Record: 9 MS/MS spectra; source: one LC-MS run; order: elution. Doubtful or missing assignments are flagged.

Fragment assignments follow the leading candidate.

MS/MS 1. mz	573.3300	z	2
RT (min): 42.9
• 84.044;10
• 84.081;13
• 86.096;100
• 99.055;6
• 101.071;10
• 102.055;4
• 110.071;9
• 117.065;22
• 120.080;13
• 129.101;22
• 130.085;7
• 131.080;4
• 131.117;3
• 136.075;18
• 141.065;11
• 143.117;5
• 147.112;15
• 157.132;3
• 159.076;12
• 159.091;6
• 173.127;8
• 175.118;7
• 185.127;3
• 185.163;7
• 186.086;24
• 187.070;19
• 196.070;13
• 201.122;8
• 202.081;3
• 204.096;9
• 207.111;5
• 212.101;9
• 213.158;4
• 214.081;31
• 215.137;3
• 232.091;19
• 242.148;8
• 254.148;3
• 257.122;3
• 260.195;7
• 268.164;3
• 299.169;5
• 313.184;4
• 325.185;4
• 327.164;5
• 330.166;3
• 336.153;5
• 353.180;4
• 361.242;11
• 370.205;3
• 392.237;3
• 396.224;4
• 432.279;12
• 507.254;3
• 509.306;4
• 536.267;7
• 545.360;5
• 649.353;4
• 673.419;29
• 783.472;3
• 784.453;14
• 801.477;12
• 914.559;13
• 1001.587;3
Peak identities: immonium L/I 86.096 | b2-H2O 214.081 | y7 673.419 | int(QG) 186.086 | y1-H2O 129.101 | a1 117.065 | b2 232.091 | y1 147.112 | y8-NH3 784.453 | immonium K-NH3 84.081 | y9 914.559 | y8 801.477 | y4 432.279 | y3 361.242 | immonium Q-NH3 84.044 | immonium Q 101.071 | a2 204.096 | int(SL) 201.122 | int(SL-CO) 173.127 | int(LQ) 242.148 | y2 260.195 | y1-NH3 130.085 | y5 545.360 | int(LQG) 299.169 | b3-H2O 327.164 | int(GAIA) 313.184 | int(QGA) 257.122 | y8-H2O++ 392.237 | int(AI) 185.127 | int(LQGA) 370.205 | int(AI-CO) 157.132 | y10 1001.587 | y8-H2O 783.472 | int(TL) 215.137
First choice: (cam)-SSLQGAIATLK (prob. 0.85)
Theoretical neutral mass: 1144.6452 Da
Bonds covered: 9 of 10
Protein match: ATP synthase subunit b (PHATR_43841, B5Y4I1)
Taxon: Phaeodactylum tricornutum
Observed mass: 1144.645 Da
Order not fixed by the main ion series: G5-A6

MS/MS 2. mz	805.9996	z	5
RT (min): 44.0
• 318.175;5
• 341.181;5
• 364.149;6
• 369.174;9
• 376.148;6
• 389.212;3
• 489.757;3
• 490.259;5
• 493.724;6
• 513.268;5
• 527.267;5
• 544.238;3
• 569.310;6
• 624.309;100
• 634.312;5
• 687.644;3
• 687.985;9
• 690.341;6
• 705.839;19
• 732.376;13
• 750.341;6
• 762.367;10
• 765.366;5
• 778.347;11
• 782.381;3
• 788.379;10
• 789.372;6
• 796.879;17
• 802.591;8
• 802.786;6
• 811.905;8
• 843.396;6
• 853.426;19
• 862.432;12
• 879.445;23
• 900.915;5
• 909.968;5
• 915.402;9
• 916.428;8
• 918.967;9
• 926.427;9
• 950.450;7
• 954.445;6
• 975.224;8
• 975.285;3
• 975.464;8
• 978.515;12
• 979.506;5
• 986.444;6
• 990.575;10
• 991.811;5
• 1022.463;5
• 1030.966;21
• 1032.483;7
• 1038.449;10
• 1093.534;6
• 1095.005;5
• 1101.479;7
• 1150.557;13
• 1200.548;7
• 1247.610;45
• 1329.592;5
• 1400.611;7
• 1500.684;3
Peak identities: y19++ 1030.966 | b17-H2O++ 853.426 | b17++ 862.432 | y7 778.347 | b15++ 762.367 | b18++ 918.967 | y8 915.402 | b16++ 811.905 | y11 1200.548 | y13 1400.611 | y10 1101.479 | int(PYD) 376.148 | y9++ 493.724 | y14++ 750.341 | y16++ 843.396 | y9 986.444 | y19-NH3++ 1022.463 | y5 490.259 | b5-H2O 513.268 | b10++ 527.267 | y3 318.175 | y20++ 1095.005 | y12 1329.592 | y17++ 900.915 | b18-H2O++ 909.968 | y4 389.212 | y19+++ 687.644
First choice: KVESSAVQSHLNDAGVTIKPYDSVVAEVDAHC(cam)QTAGNK selected as M+1 (prob. 0.99)
Theoretical neutral mass: 4023.9596 Da
Bonds covered: 19 of 37
Protein match: Xaa-Pro aminopeptidase (PHATRDRAFT_11174, B7FVG8)
Taxon: Phaeodactylum tricornutum
Observed mass: 4024.962 Da (M+1 peak)
Order not fixed by the main ion series: K1-H10, L11-G15, P20-Y21, S23-V24, C32-Q33, G36-K38

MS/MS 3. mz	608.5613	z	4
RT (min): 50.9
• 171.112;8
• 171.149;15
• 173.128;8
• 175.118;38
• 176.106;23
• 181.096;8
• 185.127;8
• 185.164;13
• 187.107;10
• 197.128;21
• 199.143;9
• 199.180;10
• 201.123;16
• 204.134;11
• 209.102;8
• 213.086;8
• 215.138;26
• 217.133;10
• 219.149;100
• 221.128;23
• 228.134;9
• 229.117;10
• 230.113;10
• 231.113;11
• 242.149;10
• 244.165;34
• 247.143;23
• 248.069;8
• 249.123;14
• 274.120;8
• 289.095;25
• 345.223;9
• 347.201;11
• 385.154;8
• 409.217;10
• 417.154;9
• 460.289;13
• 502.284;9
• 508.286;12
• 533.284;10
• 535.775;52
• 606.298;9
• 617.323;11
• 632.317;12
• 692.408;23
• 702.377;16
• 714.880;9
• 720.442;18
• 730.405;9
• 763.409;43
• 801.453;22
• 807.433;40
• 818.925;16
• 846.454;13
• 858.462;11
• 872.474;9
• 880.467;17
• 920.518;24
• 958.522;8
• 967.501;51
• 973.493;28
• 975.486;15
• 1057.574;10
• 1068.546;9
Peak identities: a2 219.149 | y14++ 763.409 | y7 807.433 | y1 175.118 | y8 920.518 | b2 247.143 | y6 692.408 | y15-NH3++ 818.925 | y4 508.286 | y3 409.217 | y9 1057.574 | y13++ 714.880 | int(C(cam)QQ) 417.154 | int(PGKDAH) 606.298
First choice: FVEIC(cam)QQPGKDAHIDALVSFR selected as M+1 (prob. 0.98)
Theoretical neutral mass: 2429.2162 Da
Bonds covered: 10 of 20
Protein match: Cytochrome P450 (PHATRDRAFT_51757, B7FW67)
Taxon: Phaeodactylum tricornutum
Observed mass: 2430.216 Da (M+1 peak)
Order not fixed by the main ion series: F1-V2, E3-Q7, G9-A12, A16-L17, S19-F20

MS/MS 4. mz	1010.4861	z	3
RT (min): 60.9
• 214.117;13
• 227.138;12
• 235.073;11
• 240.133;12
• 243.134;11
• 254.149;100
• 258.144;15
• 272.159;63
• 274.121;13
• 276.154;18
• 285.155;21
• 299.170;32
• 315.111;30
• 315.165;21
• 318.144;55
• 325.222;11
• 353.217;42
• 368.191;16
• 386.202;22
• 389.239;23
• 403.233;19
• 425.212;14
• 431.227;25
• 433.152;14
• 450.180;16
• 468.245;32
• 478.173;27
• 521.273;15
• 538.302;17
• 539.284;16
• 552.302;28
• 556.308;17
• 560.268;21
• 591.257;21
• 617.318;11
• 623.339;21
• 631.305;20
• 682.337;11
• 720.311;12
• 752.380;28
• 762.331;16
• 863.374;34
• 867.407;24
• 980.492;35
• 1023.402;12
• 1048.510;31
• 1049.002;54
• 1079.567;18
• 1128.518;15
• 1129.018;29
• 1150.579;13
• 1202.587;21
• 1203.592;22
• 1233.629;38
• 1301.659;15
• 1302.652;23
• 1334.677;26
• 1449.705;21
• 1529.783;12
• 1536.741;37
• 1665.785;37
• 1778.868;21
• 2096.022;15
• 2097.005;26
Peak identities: no ion series assigned
First choice: none found
Observed mass: 3028.436 Da

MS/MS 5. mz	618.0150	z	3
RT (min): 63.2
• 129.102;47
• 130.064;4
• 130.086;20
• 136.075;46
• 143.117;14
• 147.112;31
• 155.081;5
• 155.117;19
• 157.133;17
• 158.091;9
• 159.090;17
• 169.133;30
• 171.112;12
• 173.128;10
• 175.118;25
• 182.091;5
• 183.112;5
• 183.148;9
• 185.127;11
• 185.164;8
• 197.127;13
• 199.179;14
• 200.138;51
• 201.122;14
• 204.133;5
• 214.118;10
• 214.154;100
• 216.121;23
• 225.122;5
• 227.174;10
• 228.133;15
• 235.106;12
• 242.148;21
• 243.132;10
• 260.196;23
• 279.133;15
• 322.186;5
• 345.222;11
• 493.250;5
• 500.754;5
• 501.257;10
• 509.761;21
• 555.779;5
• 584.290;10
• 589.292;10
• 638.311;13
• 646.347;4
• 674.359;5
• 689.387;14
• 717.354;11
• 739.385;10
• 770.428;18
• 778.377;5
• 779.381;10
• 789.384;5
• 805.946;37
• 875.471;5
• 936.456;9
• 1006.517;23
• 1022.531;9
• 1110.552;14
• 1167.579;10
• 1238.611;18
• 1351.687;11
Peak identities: a2 214.154 | y1-H2O 129.102 | y13++ 805.946 | y1 147.112 | y2 260.196 | b2 242.148 | y1-NH3 130.086 | y12++ 770.428 | immonium W 159.090 | b11 1351.687
First choice: (cam)-AIAPIRWDLEEQILK (prob. 0.35)
Observed mass: 1851.023 Da

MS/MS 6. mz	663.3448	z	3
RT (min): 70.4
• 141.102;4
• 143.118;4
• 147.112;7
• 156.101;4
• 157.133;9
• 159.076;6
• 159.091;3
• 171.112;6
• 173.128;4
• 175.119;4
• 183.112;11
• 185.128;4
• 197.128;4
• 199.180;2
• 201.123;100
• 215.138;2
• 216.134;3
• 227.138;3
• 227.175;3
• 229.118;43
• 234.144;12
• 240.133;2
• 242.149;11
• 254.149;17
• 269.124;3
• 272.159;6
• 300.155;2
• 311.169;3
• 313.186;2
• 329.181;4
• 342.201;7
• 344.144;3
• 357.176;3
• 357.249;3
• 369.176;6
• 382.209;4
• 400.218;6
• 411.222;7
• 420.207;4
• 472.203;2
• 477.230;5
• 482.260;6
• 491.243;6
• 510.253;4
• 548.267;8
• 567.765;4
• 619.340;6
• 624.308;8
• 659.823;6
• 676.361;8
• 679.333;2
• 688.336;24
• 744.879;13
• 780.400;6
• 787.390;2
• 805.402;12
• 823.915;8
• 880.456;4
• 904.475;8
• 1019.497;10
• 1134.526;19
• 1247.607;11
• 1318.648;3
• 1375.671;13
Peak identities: a2 201.123 | b2 229.118 | y13++ 688.336 | y10 1134.526 | int(LSA-H2O) 254.149 | y13 1375.671 | y14++ 744.879 | y7 805.402 | y2 234.144 | y11 1247.607 | int(AIG) 242.149 | y9 1019.497 | int(AI-CO) 157.133 | y16++ 823.915 | y6 676.361 | y8 904.475 | y11++ 624.308 | y5 548.267 | b4-H2O 411.222 | y1 147.112 | b3 342.201 | int(LSA) 272.159 | b5-H2O 482.260 | int(IG) 171.112 | y12++ 659.823 | y15++ 780.400 | int(SA) 159.076 | y4 477.230 | int(IG-CO) 143.118 | int(EKA) 329.181 | y10++ 567.765 | int(AI) 185.128 | y17++ 880.456 | y3 420.207 | y9++ 510.253 | int(EKA-H2O) 311.169 | y12 1318.648 | y2-H2O 216.134 | int(GALD) 357.176 | int(LDD) 344.144 | int(IL) 227.175 | int(ALD) 300.155 | int(AIGA) 313.186 | int(IL-CO) 199.180 | y7-H2O 787.390 | y13-H2O++ 679.333
First choice: DILSAIGALDDVEKAGE(cam)SK (prob. 0.85)
Theoretical neutral mass: 1987.0110 Da
Bonds covered: 17 of 18
Observed mass: 1987.013 Da
Order not fixed by the main ion series: D1-I2

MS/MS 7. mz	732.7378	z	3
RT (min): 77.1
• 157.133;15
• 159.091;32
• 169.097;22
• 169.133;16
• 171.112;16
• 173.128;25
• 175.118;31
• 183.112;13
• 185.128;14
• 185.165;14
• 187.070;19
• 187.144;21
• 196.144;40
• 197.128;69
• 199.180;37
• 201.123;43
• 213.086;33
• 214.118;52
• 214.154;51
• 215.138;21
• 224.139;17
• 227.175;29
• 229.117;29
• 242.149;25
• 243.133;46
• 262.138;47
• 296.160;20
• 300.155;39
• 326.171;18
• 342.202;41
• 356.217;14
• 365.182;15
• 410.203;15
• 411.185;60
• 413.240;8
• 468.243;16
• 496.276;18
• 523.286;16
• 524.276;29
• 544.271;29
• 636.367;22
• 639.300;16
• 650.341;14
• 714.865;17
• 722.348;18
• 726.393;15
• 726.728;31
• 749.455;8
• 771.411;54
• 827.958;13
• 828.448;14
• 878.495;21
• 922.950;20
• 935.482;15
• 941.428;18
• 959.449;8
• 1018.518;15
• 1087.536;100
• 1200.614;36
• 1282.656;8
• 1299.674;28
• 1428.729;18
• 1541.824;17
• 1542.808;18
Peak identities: y9 1087.536 | b4-NH3 411.185 | y13++ 771.411 | a2 214.154 | y2 262.138 | int(IE) 243.133 | int(DL-CO) 201.123 | int(DLI) 342.202 | int(LAD) 300.155 | int(LI-CO) 199.180 | y10 1200.614 | parent-NH3+++ 726.728 | int(DL) 229.117 | y9++ 544.271 | int(LI) 227.175 | b5-NH3 524.276 | y11 1299.674 | b2 242.149 | b6-H2O 636.367 | b8-H2O 878.495 | int(IE-CO) 215.138 | b3-NH3 296.160 | int(AD) 187.070 | y12 1428.729 | b2-H2O 224.139 | y13 1541.824 | y12++ 714.865 | b5-H2O 523.286 | b4-H2O 410.203 | parent-H2O+++ 726.393 | int(LA-CO) 157.133 | y11++ 650.341 | int(IIE) 356.217 | int(LA) 185.128 | y14++ 827.958 | b7-H2O 749.455 | int(LADL) 413.240 | y11-NH3 1282.656
First choice: QLADLIIEVLPTRLDQDDK selected as M+1 (prob. 0.90)
Theoretical neutral mass: 2194.1845 Da
Bonds covered: 8 of 18
Protein match: Phosphoribulokinase (Prk, B5Y5F0)
Taxon: Phaeodactylum tricornutum
Observed mass: 2195.192 Da (M+1 peak)
Order not fixed by the main ion series: Q1-L2, A3-L5, P11-D17, D18-K19

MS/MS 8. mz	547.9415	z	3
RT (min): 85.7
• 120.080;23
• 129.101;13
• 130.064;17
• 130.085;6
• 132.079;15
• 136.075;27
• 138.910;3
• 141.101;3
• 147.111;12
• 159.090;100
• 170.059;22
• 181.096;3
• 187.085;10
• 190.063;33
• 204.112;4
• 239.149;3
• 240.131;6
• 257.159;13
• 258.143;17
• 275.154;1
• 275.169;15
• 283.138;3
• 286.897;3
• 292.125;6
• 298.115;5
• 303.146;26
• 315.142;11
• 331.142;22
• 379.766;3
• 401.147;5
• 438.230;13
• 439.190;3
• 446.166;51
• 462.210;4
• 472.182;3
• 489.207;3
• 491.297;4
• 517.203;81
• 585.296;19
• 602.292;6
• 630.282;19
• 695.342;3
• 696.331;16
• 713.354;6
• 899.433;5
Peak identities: immonium W 159.090 | b4 517.203 | b3 446.166 | a1 190.063 | immonium Y 136.075 | a2 303.146 | immonium F 120.080 | b2 331.142 | b5 630.282 | y4 585.296 | y2-NH3 258.143 | y5-NH3 696.331 | y2 275.169 | y3 438.230 | y1-H2O 129.101 | y2-H2O 257.159 | y1 147.111 | int(WQ) 315.142 | y1-NH3 130.085 | y5 713.354 | int(YQ) 292.125 | a5 602.292 | y6 899.433 | int(WQF) 462.210 | a4 489.207 | int(QFY) 439.190
First choice: (cam)-C(cam)LDALLWQFYQK (prob. 0.75)
Observed mass: 1640.803 Da

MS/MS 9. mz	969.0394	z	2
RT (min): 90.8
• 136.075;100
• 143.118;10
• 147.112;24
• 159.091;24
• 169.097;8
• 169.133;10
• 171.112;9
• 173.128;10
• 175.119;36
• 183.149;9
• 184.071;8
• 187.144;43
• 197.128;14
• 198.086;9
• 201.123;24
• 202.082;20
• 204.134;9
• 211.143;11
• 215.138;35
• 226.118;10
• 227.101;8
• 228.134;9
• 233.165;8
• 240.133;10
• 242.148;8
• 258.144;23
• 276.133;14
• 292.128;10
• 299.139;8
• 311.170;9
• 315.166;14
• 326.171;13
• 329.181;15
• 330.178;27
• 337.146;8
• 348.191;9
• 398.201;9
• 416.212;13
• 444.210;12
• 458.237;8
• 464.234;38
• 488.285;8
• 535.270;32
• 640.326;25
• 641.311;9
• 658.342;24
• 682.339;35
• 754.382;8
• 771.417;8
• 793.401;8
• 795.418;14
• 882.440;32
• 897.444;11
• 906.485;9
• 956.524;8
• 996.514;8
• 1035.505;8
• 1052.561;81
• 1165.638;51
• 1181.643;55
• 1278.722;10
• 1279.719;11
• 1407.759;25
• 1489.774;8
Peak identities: y10 1052.561 | y11 1165.638 | a2 187.144 | y4 464.234 | y6 682.339 | b2 215.138 | y8 882.440 | y5 535.270 | int(SIF-H2O) 330.178 | b6-H2O 640.326 | y13 1407.759 | y1 147.112 | int(SL) 201.123 | b6 658.342 | y2-H2O 258.144 | int(NS) 202.082 | b3 329.181 | b2-H2O 197.128 | int(LNS) 315.166 | y7 795.418 | b4 416.212 | int(NSLE) 444.210 | y12 isotope 1279.719 | int(SL-CO) 173.128 | int(LG-CO) 143.118 | y12 1278.722 | b4-H2O 398.201 | int(SIF) 348.191 | int(LN) 228.134 | b3-H2O 311.170 | int(LG) 171.112 | b6-NH3 641.311 | int(NS-H2O) 184.071 | b7 771.417
First choice: TLNSLEILGLSIFASTEK selected as M+1 (prob. 0.99)
Theoretical neutral mass: 1935.0565 Da
Bonds covered: 13 of 17
Protein match: Uncharacterized protein (PTTT1_LOCUS38925, A0A8J9SSS8)
Taxon: Phaeodactylum tricornutum
Observed mass: 1936.064 Da (M+1 peak)
Order not fixed by the main ion series: T1-L2, G9-L10, S15-E17

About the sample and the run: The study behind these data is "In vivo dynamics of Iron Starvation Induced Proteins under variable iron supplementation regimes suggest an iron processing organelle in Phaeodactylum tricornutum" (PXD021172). Sample organism: Phaeodactylum tricornutum. The study follows the in vivo localisation of fluorescently tagged iron starvation induced proteins in the diatom Phaeodactylum tricornutum under different iron sources and iron status. A global proteomic analysis compared iron-deficient cells with iron-deficient cells exposed to the siderophore-analogue gallium-desferrichrome (Ga(III)-DFCH) to identify cellular responses to siderophores. The sample: material: cells. enzyme=trypsin. Instrument for these spectra: Q Exactive Plus.